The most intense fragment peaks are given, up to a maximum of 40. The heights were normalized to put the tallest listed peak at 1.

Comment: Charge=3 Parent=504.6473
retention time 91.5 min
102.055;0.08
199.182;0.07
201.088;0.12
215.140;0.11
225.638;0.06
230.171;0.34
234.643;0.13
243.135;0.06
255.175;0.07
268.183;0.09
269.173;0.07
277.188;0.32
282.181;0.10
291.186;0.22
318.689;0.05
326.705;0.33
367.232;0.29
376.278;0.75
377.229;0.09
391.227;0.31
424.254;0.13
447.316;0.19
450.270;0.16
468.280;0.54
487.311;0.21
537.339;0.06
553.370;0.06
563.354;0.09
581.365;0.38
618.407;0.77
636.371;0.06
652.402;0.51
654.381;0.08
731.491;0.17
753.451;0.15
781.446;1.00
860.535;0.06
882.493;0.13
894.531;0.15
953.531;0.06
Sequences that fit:
- [TMT6plex]-HTLAELLEK[TMT6plex]: confident
Chemical formula: C63[13C]8H120N14[15N]2O19 | Theoretical neutral mass: 1510.9125 Da | Error: +5.0 ppm | Backbone bonds with an ion: 7 of 8 | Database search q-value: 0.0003 | Source protein: Uncharacterized protein (Dhaf_2077, B8FRX6) | Location: 63-71 | Organism: Desulfitobacterium hafniense | Measured neutral mass: 1510.920 Da | Stretches of unproven order: L7-E8
Fragment ions:
102.055;0.08 imm E
199.182;0.07 unknown
201.088;0.12 int AE
215.140;0.11 int TL
225.638;0.06 b2-H2O^2
230.171;0.34 whole tag
234.643;0.13 b2^2
243.135;0.06 int EL
255.175;0.07 unknown
268.183;0.09 unknown
269.173;0.07 unknown
277.188;0.32 unknown
282.181;0.10 b3-H2O^2
291.186;0.22 b3^2
318.689;0.05 unknown
326.705;0.33 b4^2
367.232;0.29 b1
376.278;0.75 y1
377.229;0.09 unknown
391.227;0.31 b5^2
424.254;0.13 unknown
447.316;0.19 unknown
450.270;0.16 b2-H2O
468.280;0.54 b2
487.311;0.21 y2-H2O
537.339;0.06 unknown
553.370;0.06 a3
563.354;0.09 b3-H2O
581.365;0.38 b3
618.407;0.77 y3
636.371;0.06 unknown
652.402;0.51 b4
654.381;0.08 unknown
731.491;0.17 y4
753.451;0.15 a5
781.446;1.00 b5
860.535;0.06 y5
882.493;0.13 unknown
894.531;0.15 b6
953.531;0.06 unknown

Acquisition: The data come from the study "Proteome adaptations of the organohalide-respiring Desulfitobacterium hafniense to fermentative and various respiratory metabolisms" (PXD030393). Material from Desulfitobacterium hafniense DCB-2 was analysed. Proteolysis was carried out with trypsin. Mass spectrometer Orbitrap Fusion Lumos, fragmentation HCD.